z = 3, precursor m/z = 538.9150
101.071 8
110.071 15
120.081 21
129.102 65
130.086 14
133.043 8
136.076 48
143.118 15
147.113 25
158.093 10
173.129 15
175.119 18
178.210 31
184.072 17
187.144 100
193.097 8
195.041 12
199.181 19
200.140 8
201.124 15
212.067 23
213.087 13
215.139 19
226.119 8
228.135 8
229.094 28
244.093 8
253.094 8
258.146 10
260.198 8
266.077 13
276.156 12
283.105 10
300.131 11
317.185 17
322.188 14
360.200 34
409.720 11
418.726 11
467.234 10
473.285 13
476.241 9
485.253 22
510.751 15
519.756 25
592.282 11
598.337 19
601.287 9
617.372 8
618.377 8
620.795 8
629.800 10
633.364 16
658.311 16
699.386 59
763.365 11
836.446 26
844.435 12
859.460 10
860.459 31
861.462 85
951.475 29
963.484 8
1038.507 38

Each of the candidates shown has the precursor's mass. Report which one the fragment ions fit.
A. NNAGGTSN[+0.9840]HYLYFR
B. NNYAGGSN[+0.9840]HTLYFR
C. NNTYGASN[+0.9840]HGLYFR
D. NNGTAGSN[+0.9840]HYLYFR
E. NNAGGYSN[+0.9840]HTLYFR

Candidate E, NNAGGYSN[+0.9840]HTLYFR. For the b and y ions, the match counts are 9 for A, 12 for B, 5 for C, 5 for D and 16 for E.

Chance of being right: 0.99
Interpreted peaks: 110.07 -> immonium H, 120.08 -> immonium F, 136.08 -> immonium Y, 158.09 -> y1-NH3, 175.12 -> y1, 187.14 -> internal-TL-CO, 212.07 -> b2-NH3, 215.14 -> internal-TL, 229.09 -> b2, 253.09 -> internal-N[+0.9840]H, 283.11 -> b3-NH3, 300.13 -> b3, 322.19 -> y2, 409.72 -> y6-H2O 2+, 418.73 -> y6 2+, 467.23 -> y7-H2O 2+, 476.24 -> y7 2+, 485.25 -> y3, 510.75 -> y8-H2O 2+, 519.76 -> y8 2+, 592.28 -> y9-H2O 2+, 598.34 -> y4, 601.29 -> y9 2+, 620.80 -> y10-H2O 2+, 629.80 -> y10 2+, 658.31 -> y11 2+, 699.39 -> y5, 836.45 -> y6, 951.48 -> y7, 1038.51 -> y8